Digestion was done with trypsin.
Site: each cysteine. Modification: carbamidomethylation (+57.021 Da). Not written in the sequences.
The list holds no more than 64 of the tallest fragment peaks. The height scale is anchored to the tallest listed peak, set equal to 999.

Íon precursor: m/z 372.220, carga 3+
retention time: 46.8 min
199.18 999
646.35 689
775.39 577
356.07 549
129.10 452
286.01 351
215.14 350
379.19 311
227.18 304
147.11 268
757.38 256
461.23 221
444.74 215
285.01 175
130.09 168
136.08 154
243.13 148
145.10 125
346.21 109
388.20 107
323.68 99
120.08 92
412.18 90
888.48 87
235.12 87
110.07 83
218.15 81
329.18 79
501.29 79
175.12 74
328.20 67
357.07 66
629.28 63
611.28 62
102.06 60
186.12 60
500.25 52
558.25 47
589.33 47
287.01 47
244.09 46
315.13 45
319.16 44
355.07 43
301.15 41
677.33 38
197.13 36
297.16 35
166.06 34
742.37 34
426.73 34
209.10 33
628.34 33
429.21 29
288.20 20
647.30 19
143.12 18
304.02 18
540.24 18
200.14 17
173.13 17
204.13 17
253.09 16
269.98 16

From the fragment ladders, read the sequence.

Precursor record: m/z 372.220 | charge 3+ | neutral mass 1113.638 Da.

The y ions, taken from the C-terminus, build up from water plus a proton (19.018):
y1 147.11: +128.09 = K
y2 218.15: +71.04 = A
y3 346.21: +128.06 = Q
y4 461.23: +115.02 = a gap consistent with D
y5 589.33: +128.10 = K
y6 646.35: +57.02 = G
y7 775.39: +129.04 = E
y8 888.48: +113.09 = L/I
How far from the last y ion to MH+? 226.17 = a gap consistent with L/I + L/I

From these steps alone: {226.17}LEGK{115.02}QAK. I and L are not distinguished.

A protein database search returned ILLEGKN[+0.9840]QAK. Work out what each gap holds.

Gap 226.17 -> IL (226.168)
Gap 115.02 -> N[+0.9840] (115.027)
Its calculated mass is 1113.639 Da, and the precursor gives 1113.638.

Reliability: 0.99
Matched peaks: y1 (147.11), y2 (218.15), y3 (346.21), y4 (461.23), y5 (589.33), y6 (646.35), y6++ (323.68), y7 (775.39), y7++ (388.20), y8 (888.48), y8++ (444.74), y9++ (501.29), b2 (227.18), y1-H2O (129.10), y1-NH3 (130.09), y2-H2O (200.14), y3-H2O (328.20), y3-NH3 (329.18), y7-H2O (757.38), y7-H2O++ (379.19), a2 (199.18), int GK (186.12), int LE-CO (215.14), int LE (243.13), int N[+0.9840]Q (244.09), int GKN[+0.9840] (301.15), int N[+0.9840]QA (315.13), int GKN[+0.9840]Q (429.21), Imm-E (102.06)